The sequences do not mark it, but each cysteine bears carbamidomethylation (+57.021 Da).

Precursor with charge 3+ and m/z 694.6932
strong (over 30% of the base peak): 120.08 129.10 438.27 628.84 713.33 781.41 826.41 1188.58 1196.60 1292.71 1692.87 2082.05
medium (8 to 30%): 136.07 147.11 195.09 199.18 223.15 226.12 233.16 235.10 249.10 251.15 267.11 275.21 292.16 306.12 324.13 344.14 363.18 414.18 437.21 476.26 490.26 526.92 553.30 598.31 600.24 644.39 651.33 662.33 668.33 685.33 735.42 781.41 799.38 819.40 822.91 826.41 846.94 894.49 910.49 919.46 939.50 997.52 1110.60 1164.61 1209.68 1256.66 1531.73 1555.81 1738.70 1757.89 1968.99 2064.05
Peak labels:
m/z 147.11: y(1) +K
m/z 275.21: y(2) +K
m/z 438.27: y(3) +Y
m/z 553.30: y(4) +D
m/z 668.33: y(5) +D
m/z 781.41: y(6) +I
m/z 894.49: y(7) +I
m/z 1256.66: y(10) +PQH
m/z 628.84: y(10)++
m/z 1555.81: y(13) +GEI
m/z 1692.87: y(14) +H
m/z 846.94: y(14)++
m/z 1968.99: y(16) +FE
m/z 713.33: b(6)
m/z 826.41: b(7) +I
m/z 1188.58: b(10) +PQH
m/z 651.33: b(11)++ +I
m/z 822.91: b(14)++ +IDD
m/z 233.16: a(2)
m/z 685.33: a(6)
m/z 2082.05: prec
m/z 306.12: int. EHG-H2O
m/z 324.13: int. EHG
m/z 344.14: int. IDD
m/z 363.18: int. PQH
m/z 414.18: int. FEH
m/z 437.21: int. HGEI
m/z 476.26: int. IPQH
m/z 120.08: F immonium
Top hit: LFEHGEIPQHIIDDYKK
Estimated confidence: confident, 99%
Modified residues: none
Cleavages seen: 12 of 16
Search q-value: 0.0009
Taxon: Cuniculiplasma divulgatum
Precursor neutral mass: 2081.058 Da
Specificity: one end was not made by the enzyme
Residues whose order the peaks leave open: F2-E3, G5-E6, P8-H10

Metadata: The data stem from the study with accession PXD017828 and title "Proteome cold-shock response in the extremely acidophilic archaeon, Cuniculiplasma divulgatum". Taxon: Cuniculiplasma divulgatum. The digesting enzyme was trypsin.